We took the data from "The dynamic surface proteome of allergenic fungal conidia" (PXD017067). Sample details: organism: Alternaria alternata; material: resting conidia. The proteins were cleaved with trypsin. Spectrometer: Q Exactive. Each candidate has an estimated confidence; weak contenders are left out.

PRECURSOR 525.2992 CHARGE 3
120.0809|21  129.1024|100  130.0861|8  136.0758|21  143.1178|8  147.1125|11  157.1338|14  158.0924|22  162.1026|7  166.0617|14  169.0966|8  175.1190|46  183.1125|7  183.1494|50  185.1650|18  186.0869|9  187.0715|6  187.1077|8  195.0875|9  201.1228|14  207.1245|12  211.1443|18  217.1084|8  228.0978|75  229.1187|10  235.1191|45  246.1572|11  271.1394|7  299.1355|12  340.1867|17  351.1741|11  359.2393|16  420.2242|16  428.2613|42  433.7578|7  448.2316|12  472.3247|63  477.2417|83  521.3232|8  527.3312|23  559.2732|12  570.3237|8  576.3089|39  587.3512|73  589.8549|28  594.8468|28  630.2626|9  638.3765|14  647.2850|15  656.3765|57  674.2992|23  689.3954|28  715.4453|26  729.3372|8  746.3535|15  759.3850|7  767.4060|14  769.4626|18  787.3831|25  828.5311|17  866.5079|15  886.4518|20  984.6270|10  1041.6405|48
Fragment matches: 175.12 -> y1 | 246.16 -> y2 | 359.24 -> y3 | 472.32 -> y4 | 587.35 -> y5 | 715.45 -> y6 | 828.53 -> y7 | 984.63 -> y9 | 1041.64 -> y10 | 521.32 -> y10++ | 589.85 -> y11++ | 638.38 -> y12++ | 228.10 -> b2 | 299.14 -> b3 | 647.29 -> b7 | 746.35 -> b8 | 158.09 -> y1-NH3 | 570.32 -> y5-NH3 | 630.26 -> b7-NH3 | 729.34 -> b8-NH3 | 271.14 -> a3 | 448.23 -> internal-PHGGV
Top hit: (+42.01)-ANAPHGGVLKDLIAR, probability 0.85; else (+42.01)-ANAPHGGVLKDLLAR, probability 0.10
I/L variants: identical fragment masses.
Chemical formula: C69H116N22O20 | Backbone bonds with an ion: 13 of 14 | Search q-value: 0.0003 | Observed mass: 1572.876 Da